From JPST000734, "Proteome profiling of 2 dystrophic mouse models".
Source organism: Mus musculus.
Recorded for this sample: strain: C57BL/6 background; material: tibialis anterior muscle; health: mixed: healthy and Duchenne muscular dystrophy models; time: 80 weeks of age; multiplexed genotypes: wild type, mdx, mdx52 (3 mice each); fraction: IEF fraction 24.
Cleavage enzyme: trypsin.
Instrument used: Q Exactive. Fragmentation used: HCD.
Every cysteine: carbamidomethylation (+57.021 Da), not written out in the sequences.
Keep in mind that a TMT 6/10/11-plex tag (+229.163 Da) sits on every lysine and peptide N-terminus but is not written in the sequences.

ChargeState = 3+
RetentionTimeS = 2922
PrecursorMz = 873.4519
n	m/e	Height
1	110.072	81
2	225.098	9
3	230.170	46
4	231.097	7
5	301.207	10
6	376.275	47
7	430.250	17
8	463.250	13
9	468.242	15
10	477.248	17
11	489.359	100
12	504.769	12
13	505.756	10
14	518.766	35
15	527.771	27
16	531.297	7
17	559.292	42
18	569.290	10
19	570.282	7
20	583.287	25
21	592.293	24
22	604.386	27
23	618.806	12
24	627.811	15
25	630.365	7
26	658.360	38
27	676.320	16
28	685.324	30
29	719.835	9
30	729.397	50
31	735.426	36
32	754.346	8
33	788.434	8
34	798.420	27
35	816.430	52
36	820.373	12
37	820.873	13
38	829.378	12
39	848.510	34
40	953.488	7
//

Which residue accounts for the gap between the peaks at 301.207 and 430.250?
Here the gap is 129.043, a match for glutamate (E) with its residue mass of 129.043.

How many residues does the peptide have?
20 amino acid residues.

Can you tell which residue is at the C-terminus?
K (lysine).

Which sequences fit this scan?
AEEVASHTEADSSNIIMDLK
Estimated probability: 0.99

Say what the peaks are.
imm. H 110.07, internal SH 225.10, tag ion 230.17, internal TE 231.10, b1 301.21, y1 376.28, b2 430.25, b7-H2O²⁺ 468.24, b7²⁺ 477.25, y2 489.36, b8-H2O²⁺ 518.77, b8²⁺ 527.77, a3 531.30, b3 559.29, b9-H2O²⁺ 583.29, b9²⁺ 592.29, y3 604.39, b10-H2O²⁺ 618.81, b10²⁺ 627.81, a4 630.37, b4 658.36, b11-H2O²⁺ 676.32, b11²⁺ 685.32, b12-H2O²⁺ 719.84, b5 729.40, y4 735.43, a6 788.43, b6-H2O 798.42, b6 816.43, b14-H2O²⁺ 820.37, b14-NH3²⁺ 820.87, b14²⁺ 829.38, y5 848.51, b7 953.49

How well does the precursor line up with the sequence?
Taking 873.4510 as the calculated m/z, the error equals +1.1 ppm.

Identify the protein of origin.
Isoform 3 of Titin (Ttn, A2ASS6-3), residues 4464 to 4483.